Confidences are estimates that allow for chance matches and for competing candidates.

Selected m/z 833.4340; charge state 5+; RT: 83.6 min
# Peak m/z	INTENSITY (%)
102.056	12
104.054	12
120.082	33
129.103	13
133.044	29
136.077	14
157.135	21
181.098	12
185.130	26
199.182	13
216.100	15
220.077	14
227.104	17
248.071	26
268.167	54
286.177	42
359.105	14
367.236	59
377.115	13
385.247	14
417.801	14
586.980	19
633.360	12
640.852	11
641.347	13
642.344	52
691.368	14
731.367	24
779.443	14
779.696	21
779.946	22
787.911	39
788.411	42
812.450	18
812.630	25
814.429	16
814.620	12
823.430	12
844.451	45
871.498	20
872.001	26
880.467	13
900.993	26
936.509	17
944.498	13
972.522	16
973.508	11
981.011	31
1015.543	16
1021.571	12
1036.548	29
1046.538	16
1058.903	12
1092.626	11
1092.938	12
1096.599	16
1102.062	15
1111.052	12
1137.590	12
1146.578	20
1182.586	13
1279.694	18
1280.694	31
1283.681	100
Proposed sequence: PEINTNHLDKQQVQLLAEMC[Carbamidomethyl]ILIDENDNKIGAETKK (prob. 0.90)
Modified residues: carbamidomethylation on C20; Calculated mass: 4162.1038 Da; Cleavages seen: 12 of 35; From protein: Isopentenyl-diphosphate Delta-isomerase 1 (IDI1, Q13907); Protein positions: 2-37; Protein's organism: Homo sapiens; Order not shown by the fragments: P1-E2, I3-Q14, D24-I30, G31-K36
What each peak is: 102.056 [imm E] | 104.054 [imm M] | 129.103 [y1-H2O] | 133.044 [imm C(cam)] | 227.104 [b2] | 586.980 [b15^3] | 633.360 [y6] | 691.368 [b18^3] | 731.367 [y13^2] | 787.911 [y14^2] | 788.411 [y14^2+i] | 823.430 [b14^2] | 844.451 [y15^2] | 900.993 [y16^2] | 936.509 [b16^2] | 981.011 [y17^2] | 1036.548 [b18^2] | 1046.538 [y18^2] | 1102.062 [b19^2] | 1111.052 [y19^2] | 1146.578 [y20^2]

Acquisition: The origin of the sample is Homo sapiens. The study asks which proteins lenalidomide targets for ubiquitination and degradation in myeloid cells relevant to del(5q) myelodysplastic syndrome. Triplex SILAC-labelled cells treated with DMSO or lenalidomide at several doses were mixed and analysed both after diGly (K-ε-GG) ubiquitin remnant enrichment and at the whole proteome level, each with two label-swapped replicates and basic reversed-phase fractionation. Conditions of this sample: extract: whole proteome; method: triplex SILAC (light/medium/heavy), basic reversed-phase fractionation, Q Exactive; silac mix: light DMSO, medium lenalidomide 1 uM, heavy lenalidomide 10 uM; fraction: 15. The protease used was trypsin. Precursor fragmentation: HCD.